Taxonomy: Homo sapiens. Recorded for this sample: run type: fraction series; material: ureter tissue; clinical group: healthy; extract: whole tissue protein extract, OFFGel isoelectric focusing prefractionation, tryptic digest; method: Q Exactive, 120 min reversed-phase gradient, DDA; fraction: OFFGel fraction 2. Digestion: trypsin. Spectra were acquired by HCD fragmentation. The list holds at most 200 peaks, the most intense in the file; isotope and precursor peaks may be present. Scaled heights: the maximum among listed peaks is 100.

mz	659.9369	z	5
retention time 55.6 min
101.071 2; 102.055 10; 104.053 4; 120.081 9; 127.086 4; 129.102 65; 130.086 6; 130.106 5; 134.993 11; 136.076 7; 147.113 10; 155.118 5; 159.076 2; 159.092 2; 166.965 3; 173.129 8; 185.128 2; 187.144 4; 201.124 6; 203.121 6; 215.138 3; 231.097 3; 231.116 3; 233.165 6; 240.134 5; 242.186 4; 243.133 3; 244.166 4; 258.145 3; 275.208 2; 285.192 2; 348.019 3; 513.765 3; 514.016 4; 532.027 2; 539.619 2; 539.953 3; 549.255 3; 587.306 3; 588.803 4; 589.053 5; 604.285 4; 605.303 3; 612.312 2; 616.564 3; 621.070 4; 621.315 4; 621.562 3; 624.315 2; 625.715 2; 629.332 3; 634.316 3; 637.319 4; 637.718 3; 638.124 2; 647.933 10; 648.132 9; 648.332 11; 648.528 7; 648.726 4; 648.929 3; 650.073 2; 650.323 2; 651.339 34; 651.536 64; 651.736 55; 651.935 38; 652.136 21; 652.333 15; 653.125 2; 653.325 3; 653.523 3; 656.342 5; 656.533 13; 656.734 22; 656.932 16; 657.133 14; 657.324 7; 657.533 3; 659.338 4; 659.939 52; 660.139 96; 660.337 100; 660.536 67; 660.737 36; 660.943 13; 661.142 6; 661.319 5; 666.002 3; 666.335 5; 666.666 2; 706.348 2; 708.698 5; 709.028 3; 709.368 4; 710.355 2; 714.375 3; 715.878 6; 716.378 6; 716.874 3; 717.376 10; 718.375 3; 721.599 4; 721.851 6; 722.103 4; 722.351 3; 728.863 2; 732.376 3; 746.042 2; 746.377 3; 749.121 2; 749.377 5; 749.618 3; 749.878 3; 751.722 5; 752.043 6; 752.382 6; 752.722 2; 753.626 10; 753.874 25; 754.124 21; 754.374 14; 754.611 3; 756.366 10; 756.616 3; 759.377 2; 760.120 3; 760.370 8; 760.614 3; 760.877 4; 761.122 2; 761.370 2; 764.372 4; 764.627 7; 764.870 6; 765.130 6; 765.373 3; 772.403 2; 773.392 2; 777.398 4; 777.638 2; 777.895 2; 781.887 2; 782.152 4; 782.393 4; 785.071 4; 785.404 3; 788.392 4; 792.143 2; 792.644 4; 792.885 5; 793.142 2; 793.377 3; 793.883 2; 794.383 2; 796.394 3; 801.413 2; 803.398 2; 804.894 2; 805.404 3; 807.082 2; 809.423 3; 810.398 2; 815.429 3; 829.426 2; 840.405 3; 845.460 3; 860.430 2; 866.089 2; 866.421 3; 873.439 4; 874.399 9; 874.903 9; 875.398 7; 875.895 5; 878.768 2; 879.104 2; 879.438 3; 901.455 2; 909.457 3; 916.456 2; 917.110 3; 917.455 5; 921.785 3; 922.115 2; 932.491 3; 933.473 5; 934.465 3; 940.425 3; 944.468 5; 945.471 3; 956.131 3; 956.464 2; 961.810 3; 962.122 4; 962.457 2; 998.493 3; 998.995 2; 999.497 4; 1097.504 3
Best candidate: (carb)-KLKGTEDEVEKYSESVKEAQEKLEQAEK
Confidence in the match: highly likely, 85%
Alternatives: anything else, less likely, 15%
Modified residues: carbamylation on the N-terminus
Molecular formula: C140H231N37O54
Calculated mass: 3294.6467 Da
Precursor mass error: +0.4 ppm
Explained intensity: 41%
Cleavages seen: 18 of 27
Protein match: Tropomyosin beta chain (TPM2, P07951)
Residues: 49-76
Labelled peaks: 147.113 -> y1, 604.285 -> y5, 717.376 -> y6, 845.460 -> y7, 587.306 -> y10++, 715.878 -> y12++, 539.619 -> y14+++, 873.439 -> y15++, 998.493 -> y17++, 666.002 -> y17+++, 708.698 -> y18+++, 751.722 -> y19+++, 866.089 -> y22+++, 961.810 -> y25+++, 625.715 -> y27^5, 285.192 -> b2, 815.429 -> b7, 944.468 -> b8, 732.376 -> b12++, 840.405 -> b14++, 933.473 -> b16++, 860.430 -> b22+++, 129.102 -> y1-H2O, 130.086 -> y1-NH3, 258.145 -> y2-H2O, 513.765 -> b9-NH3++, 656.342 -> p-H2O^5, 656.533 -> p-NH3^5, 659.939 -> p^5, 101.071 -> imm. Q, 102.055 -> imm. E, 136.076 -> imm. Y, 130.106 -> y1-H2O isotope, 539.953 -> y14+++ isotope, 656.734 -> p-NH3^5 isotope, 656.932 -> p-NH3^5 2nd isotope, 657.133 -> p-NH3^5 3rd isotope, 660.139 -> p^5 isotope, 660.337 -> p^5 2nd isotope, 660.536 -> p^5 3rd isotope, 666.335 -> y17+++ isotope, 666.666 -> y17+++ 2nd isotope, 709.028 -> y18+++ isotope, 709.368 -> y18+++ 2nd isotope, 716.378 -> y12++ isotope, 716.874 -> y12++ 2nd isotope, 718.375 -> y6 isotope, 866.421 -> y22+++ isotope, 945.471 -> b8 isotope, 998.995 -> y17++ isotope, 999.497 -> y17++ 2nd isotope